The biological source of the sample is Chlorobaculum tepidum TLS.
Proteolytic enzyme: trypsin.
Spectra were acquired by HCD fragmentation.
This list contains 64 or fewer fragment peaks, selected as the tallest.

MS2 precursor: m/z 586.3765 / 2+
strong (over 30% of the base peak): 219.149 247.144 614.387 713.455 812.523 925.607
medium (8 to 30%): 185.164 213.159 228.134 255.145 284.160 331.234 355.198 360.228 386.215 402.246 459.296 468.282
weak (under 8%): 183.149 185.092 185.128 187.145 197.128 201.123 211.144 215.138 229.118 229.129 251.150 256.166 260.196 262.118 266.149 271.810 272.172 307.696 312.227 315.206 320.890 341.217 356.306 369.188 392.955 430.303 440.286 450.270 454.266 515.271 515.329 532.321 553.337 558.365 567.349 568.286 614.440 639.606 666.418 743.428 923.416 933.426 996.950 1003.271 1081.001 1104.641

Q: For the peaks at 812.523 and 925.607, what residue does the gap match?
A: Difference 113.084, in line with leucine or isoleucine (L/I) (residue mass 113.084).

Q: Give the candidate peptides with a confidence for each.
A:
- FVIVVPSVAIK (confidence 99%)

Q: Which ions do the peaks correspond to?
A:
ion	m/z
y6	614.387
a2	219.149
b2	247.144
y8	812.523
y7	713.455
y9	925.607
internal-PSVA	355.198
internal-VI-CO	185.164
internal-VI	213.159
b3	360.228
internal-PSVAI	468.282
y3	331.234
internal-VPS	284.160
b4	459.296
internal-VP	197.128
internal-VPS-H2O	266.149
y6^2+	307.696
internal-VIV	312.227
internal-PS	185.092
y2	260.196
internal-AI	185.128
b5	558.365
y4	430.303

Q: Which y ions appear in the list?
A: y2, y3, y4, y6, y7, y8 and y9.

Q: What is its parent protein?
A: Type III restriction system endonuclease (res, Q8KDY3), residues 120 to 130.